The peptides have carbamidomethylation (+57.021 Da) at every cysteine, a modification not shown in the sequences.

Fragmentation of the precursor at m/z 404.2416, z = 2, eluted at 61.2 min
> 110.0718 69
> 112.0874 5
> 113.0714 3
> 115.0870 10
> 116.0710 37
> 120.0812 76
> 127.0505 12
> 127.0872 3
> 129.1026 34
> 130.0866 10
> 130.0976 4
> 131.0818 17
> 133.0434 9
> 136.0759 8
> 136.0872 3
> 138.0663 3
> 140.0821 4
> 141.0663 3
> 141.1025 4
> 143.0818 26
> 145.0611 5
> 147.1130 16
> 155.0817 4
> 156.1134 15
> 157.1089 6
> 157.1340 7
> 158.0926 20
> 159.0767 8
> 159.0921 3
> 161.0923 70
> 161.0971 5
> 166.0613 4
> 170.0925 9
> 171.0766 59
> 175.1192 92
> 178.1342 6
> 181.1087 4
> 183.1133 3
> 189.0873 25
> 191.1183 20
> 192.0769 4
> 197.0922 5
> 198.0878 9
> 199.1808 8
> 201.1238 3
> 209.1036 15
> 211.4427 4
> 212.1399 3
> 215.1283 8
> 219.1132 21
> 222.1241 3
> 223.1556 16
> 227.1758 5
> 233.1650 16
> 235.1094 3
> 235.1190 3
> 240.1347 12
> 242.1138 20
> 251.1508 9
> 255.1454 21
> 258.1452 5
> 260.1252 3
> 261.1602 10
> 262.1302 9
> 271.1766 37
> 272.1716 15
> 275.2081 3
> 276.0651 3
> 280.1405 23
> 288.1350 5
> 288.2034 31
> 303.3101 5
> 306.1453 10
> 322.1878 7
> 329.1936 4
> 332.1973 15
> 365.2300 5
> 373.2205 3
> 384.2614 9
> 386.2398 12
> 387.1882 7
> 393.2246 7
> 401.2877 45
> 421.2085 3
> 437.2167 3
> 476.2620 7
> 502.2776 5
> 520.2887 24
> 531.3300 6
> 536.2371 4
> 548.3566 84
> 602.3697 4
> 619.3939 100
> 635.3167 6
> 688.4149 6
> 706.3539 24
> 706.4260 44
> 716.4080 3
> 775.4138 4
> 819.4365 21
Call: TSAFILR [high, 99%]
Modifications: none
Theoretical neutral mass: 806.4650 Da
Cleavages seen: 6 of 6
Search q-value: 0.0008
From protein: Beta-glucuronidase (Gusb, P12265)
Position in protein: 613-619
Order not fixed by the main ion series: none
Ion assignments: 112.0874 [imm. R-NH3] | 120.0812 [imm. F] | 131.0818 [int SA-CO] | 141.0663 [int SA-H2O] | 157.1089 [y1-H2O] | 158.0926 [y1-NH3] | 159.0767 [int SA] | 161.0923 [a2] | 171.0766 [b2-H2O] | 175.1192 [y1] | 189.0873 [b2] | 191.1183 [int AF-CO] | 199.1808 [int IL-CO] | 219.1132 [int AF] | 227.1758 [int IL] | 233.1650 [int FI-CO] | 242.1138 [b3-H2O] | 260.1252 [b3] | 261.1602 [int FI] | 271.1766 [y2-NH3] | 288.1350 [int SAF-H2O] | 288.2034 [y2] | 306.1453 [int SAF] | 332.1973 [int AFI] | 384.2614 [y3-NH3] | 401.2877 [y3] | 531.3300 [y4-NH3] | 548.3566 [y4] | 602.3697 [y5-NH3] | 619.3939 [y5] | 688.4149 [y6-H2O] | 706.4260 [y6]

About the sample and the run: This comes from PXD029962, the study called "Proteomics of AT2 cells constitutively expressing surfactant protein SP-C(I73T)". The analysed material came from Mus musculus. Recorded for this sample: strain: C57BL/6J; material: isolated lung alveolar type 2 cells; genotype: Sftpc I73T knock-in (I73T/CreERT). The proteins underwent trypsin digestion. The peptide ions were fragmented by HCD; the mass spectrometer was Q Exactive HF.